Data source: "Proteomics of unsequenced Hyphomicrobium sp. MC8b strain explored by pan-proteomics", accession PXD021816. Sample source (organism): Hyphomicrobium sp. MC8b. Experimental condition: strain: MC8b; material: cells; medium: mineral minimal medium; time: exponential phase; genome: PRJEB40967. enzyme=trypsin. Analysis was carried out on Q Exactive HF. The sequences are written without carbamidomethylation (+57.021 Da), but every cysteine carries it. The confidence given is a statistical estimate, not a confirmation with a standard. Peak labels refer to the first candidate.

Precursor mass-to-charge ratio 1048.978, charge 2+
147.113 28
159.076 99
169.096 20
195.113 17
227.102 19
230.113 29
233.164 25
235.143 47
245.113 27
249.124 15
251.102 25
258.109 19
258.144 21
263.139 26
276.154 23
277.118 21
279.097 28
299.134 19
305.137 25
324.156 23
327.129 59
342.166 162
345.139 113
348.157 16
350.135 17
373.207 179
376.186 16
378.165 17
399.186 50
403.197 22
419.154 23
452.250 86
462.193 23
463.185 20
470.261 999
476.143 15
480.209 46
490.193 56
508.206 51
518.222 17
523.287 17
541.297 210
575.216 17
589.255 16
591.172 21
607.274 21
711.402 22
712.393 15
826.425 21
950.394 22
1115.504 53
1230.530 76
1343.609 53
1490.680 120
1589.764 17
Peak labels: 470.26 -> y4; 541.30 -> y5; 373.21 -> y3; 1490.68 -> y13; 345.14 -> b4; 159.08 -> b2; 452.25 -> y4-H2O; 1230.53 -> y11; 327.13 -> b4-H2O; 490.19 -> b5-H2O; 1343.61 -> y12; 1115.50 -> y10; 508.21 -> b5; 235.14 -> int. YV-CO; 480.21 -> a5; 230.11 -> b3; 147.11 -> y1; 279.10 -> int. DY; 263.14 -> int. YV; 251.10 -> int. DY-CO; 276.15 -> y2; 324.16 -> int. PPE; 711.40 -> y7; 258.14 -> y2-H2O; 607.27 -> b6; 826.43 -> y8; 169.10 -> int. AP; 227.10 -> int. PE; 258.11 -> int. AAD; 378.17 -> int. DYV; 523.29 -> y5-H2O; 350.14 -> int. ADY; 195.11 -> int. PP; 589.26 -> b6-H2O; 376.19 -> int. FLD; 476.14 -> int. CEDA
Likeliest peptide: SAADYVFLDCEDAVAPPEK
How sure: 0.99
Theoretical neutral mass: 2095.9408 Da | Intensity explained: 83% | Cleavages seen: 15 of 18